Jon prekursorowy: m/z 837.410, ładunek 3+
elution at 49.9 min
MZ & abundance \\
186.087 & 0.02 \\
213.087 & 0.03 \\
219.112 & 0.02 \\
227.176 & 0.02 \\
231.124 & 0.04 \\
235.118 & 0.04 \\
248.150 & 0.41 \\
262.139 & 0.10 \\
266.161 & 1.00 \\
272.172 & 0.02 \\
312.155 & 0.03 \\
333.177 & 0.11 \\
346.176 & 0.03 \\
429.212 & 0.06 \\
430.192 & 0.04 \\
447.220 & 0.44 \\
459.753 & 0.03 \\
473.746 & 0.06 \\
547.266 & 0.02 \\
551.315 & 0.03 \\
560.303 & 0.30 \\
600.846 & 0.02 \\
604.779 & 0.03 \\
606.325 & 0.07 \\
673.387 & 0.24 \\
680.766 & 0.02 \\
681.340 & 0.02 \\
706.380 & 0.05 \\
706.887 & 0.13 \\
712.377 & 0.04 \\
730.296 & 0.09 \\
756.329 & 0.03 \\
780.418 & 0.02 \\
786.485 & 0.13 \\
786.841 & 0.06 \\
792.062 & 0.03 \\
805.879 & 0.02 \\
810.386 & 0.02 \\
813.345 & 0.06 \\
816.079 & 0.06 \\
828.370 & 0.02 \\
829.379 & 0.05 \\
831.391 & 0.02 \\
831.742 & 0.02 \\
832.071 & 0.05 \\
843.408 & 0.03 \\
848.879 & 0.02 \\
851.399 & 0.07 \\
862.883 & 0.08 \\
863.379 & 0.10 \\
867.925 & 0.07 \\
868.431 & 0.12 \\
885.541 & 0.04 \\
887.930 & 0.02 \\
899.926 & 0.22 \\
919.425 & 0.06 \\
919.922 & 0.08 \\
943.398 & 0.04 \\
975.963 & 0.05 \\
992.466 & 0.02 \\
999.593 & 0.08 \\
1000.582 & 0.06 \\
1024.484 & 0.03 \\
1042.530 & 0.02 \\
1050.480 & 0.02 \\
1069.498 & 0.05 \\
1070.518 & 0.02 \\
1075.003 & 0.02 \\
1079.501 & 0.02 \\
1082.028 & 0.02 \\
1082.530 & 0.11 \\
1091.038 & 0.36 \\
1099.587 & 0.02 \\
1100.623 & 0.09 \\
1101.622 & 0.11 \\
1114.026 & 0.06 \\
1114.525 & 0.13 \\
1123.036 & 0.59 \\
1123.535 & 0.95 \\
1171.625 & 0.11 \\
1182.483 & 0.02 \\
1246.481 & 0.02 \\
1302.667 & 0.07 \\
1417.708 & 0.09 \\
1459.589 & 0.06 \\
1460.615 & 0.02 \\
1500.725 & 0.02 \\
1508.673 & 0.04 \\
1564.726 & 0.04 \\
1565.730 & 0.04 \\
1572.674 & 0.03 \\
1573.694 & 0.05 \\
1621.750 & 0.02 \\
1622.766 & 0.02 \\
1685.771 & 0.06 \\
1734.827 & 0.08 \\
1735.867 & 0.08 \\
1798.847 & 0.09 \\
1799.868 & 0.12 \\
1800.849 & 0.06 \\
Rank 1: HKPTFTPHM[Oxidation]DMGDNVIIINADK
Probability correct: 0.99
Chemical formula: C109H172N30O34S2
Theoretical neutral mass: 2509.2094 Da
Backbone bonds with an ion: 15 of 21
Organism: Paracoccus denitrificans
Peak identities: 262.14 = y2, 333.18 = y3, 447.22 = y4, 560.30 = y5, 673.39 = y6, 885.54 = y8, 1171.63 = y11, 1302.67 = y12, 1417.71 = y13, 1564.73 = y14, 851.40 = y15^2, 1798.85 = y16, 899.93 = y16^2, 1123.04 = y20^2, 266.16 = b2, 712.38 = b6, 473.75 = b8^2, 547.27 = b9^2, 604.78 = b10^2, 756.33 = b13^2, 813.35 = b14^2, 862.88 = b15^2, 919.43 = b16^2, 975.96 = b17^2, 429.21 = y4-H2O, 430.19 = y4-NH3, 867.93 = y16-CH4SO^2, 1091.04 = y20-CH4SO^2, 1114.03 = y20-H2O^2, 1114.53 = y20-NH3^2, 248.15 = b2-H2O, 816.08 = p-CH4SO^3, 831.74 = p-NH3^3, 186.09 = int NA, 227.18 = int II, 235.12 = int PH, 346.18 = int PTF, 681.34 = int PTFTPH, 832.07 = p-NH3^3 iso1, 863.38 = b15^2 iso1, 868.43 = y16-CH4SO^2 iso1, 919.92 = b16^2 iso1, 1123.54 = y20^2 iso1, 1565.73 = y14 iso1

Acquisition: The sample was obtained from Paracoccus denitrificans SD1. Sample conditions: material: cells. Digestion of the proteins employed trypsin. Note that the data were acquired on Orbitrap Exploris 480 with HCD fragmentation.